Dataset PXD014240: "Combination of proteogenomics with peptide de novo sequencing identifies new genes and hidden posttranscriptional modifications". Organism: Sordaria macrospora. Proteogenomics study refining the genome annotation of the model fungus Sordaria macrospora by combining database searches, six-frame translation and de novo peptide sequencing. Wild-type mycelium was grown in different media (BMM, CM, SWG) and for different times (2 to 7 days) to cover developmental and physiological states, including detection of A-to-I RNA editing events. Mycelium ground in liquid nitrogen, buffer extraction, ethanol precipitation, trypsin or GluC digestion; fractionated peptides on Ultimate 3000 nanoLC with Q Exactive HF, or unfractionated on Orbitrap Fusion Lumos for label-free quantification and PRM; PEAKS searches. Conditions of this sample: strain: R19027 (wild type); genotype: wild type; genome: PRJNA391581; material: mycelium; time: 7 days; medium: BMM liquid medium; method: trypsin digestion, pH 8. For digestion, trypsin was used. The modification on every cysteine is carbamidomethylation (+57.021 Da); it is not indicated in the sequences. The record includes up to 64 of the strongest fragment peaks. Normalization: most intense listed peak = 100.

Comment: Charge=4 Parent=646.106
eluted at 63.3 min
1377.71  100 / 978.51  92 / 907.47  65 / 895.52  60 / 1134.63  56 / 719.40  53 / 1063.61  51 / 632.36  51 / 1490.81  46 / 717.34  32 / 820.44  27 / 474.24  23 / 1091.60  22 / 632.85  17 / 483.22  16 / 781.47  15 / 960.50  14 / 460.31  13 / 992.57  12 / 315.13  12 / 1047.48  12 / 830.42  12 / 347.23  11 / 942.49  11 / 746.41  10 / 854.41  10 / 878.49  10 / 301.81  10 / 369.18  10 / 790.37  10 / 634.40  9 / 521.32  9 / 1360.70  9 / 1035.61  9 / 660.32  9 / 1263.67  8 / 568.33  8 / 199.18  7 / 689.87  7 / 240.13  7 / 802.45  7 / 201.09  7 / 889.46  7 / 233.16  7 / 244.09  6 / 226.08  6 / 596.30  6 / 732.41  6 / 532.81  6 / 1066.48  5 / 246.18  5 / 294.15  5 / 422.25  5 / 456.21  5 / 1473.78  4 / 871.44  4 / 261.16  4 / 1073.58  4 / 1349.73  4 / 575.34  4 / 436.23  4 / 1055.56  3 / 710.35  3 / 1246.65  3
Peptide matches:
1. KVGHVLFNPAAENILASTSGDLTVK - almost certain, 99%
PTMs: none | Elemental formula: C115H189N31O36 | Theoretical neutral mass: 2580.3912 Da | Share of listed intensity explained: 80% | Bonds covered: 20 of 24 | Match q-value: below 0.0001 | Neutral mass: 2580.395 Da
Annotation:
| m/z | ion |
|---|---|
| 1377.71 | b13 |
| 978.51 | y10 |
| 907.47 | y9 |
| 895.52 | b8 |
| 1134.63 | b11 |
| 719.40 | y7 |
| 1063.61 | b10 |
| 632.36 | y6 |
| 1490.81 | b14 |
| 820.44 | y8 |
| 1091.60 | y11 |
| 483.22 | internal PAAEN |
| 781.47 | b7 |
| 960.50 | y10-H2O |
| 460.31 | y4 |
| 992.57 | b9 |
| 315.13 | internal AEN |
| 347.23 | y3 |
| 878.49 | b8-NH3 |
| 369.18 | internal PAAE |
| 634.40 | b6 |
| 521.32 | b5 |
| 1360.70 | b13-NH3 |
| 1035.61 | a10 |
| 1263.67 | b12 |
| 240.13 | internal PAA |
| 802.45 | b15^2 |
| 201.09 | internal AE |
| 889.46 | y9-H2O |
| 244.09 | internal EN |
| 226.08 | internal EN-H2O |
| 596.30 | internal PAAENI |
| 246.18 | y2 |
| 294.15 | internal VGH |
| 422.25 | b4 |
| 1473.78 | b14-NH3 |
| 261.16 | b5^2 |
| 1073.58 | y11-H2O |
| 1349.73 | a13 |
| 575.34 | y5 |
| 1246.65 | b12-NH3 |
Probable second peptide in the scan: IFDASGGAAVGCLGWGNQR (3+), giving y4 474.24, y5 660.32, y6 717.34, b9 790.37, y7 830.42, y9 1047.48